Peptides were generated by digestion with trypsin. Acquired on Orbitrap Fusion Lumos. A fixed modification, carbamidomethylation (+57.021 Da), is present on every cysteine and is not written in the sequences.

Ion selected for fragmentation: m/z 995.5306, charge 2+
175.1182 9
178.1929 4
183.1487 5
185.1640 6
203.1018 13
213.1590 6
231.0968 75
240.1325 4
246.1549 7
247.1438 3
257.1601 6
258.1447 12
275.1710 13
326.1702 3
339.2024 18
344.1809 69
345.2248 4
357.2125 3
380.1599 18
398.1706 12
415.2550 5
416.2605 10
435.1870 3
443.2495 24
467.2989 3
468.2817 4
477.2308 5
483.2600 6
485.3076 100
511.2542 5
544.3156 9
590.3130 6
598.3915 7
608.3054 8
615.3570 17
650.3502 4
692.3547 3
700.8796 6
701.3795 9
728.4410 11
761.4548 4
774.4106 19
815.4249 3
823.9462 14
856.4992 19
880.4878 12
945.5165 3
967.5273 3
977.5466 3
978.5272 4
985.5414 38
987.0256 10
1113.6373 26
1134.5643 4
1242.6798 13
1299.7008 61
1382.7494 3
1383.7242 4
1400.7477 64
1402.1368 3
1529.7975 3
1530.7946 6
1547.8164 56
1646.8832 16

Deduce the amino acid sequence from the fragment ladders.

Precursor m/z 995.5306, charge 2+, neutral mass 1989.047 Da.

The y ions, taken from the C-terminus, build up from water plus a proton (19.018):
y1 175.1182: +156.1004 = R
y2 246.1549: +71.0367 = A
y3 345.2248: +99.0699 = V
y4 416.2605: +71.0357 = A
y5 544.3156: +128.0551 = Q
y6 615.3570: +71.0414 = A
y7 728.4410: +113.0840 = L/I
y8 856.4992: +128.0582 = Q
y9 985.5414: +129.0422 = E
y10 1113.6373: +128.0959 = K
y11 1242.6798: +129.0425 = E
y12 1299.7008: +57.0210 = G
y13 1400.7477: +101.0469 = T
y14 1547.8164: +147.0687 = F
y15 1646.8832: +99.0668 = V
MH+ minus the last y ion: 343.17 = a stretch of undetermined residues

b series, read from the N-terminus, starting from a proton (1.007):
b2 231.0968: +230.0895 = a gap (could be E + T, or M + V, in either order)
b3 344.1809: +113.0841 = L/I
b4 443.2495: +99.0686 = V
b5 590.3130: +147.0635 = F
b? 1134.5643: +544.2513 = a stretch of undetermined residues

Result: (230.0895 Da)LVFTGEKEQLAQAVAR, incomplete where a mass is shown. L = Leu or Ile.

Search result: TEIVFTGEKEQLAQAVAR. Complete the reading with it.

- TE: calculated 230.090, observed 230.0895
Total: 1989.053 Da calculated, 1989.047 Da from the precursor.

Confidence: confident
Fragment ions:
m/z 175.12: y1
m/z 185.16: int IV-CO
m/z 203.10: a2
m/z 213.16: int IV
m/z 231.10: b2
m/z 240.13: int EK-H2O
m/z 246.15: y2
m/z 247.14: int VF
m/z 258.14: int EK
m/z 326.17: b3-H2O
m/z 344.18: b3
m/z 345.22: y3
m/z 415.26: a4
m/z 416.26: y4
m/z 435.19: int FTGE
m/z 443.25: b4
m/z 544.32: y5
m/z 590.31: b5
m/z 615.36: y6
m/z 650.35: y12^2+
m/z 700.88: y13^2+
m/z 701.38: y13^2+ isotope
m/z 728.44: y7
m/z 774.41: y14^2+
m/z 815.42: y15-NH3^2+
m/z 823.95: y15^2+
m/z 856.50: y8
m/z 880.49: y16^2+
m/z 967.53: y9-H2O
m/z 985.54: y9
m/z 987.03: precursor-NH3^2+
m/z 1113.64: y10
m/z 1134.56: b10
m/z 1242.68: y11
m/z 1299.70: y12
m/z 1382.75: y13-H2O
m/z 1383.72: y13-NH3
m/z 1400.75: y13
m/z 1529.80: y14-H2O
m/z 1530.79: y14-NH3
m/z 1547.82: y14
m/z 1646.88: y15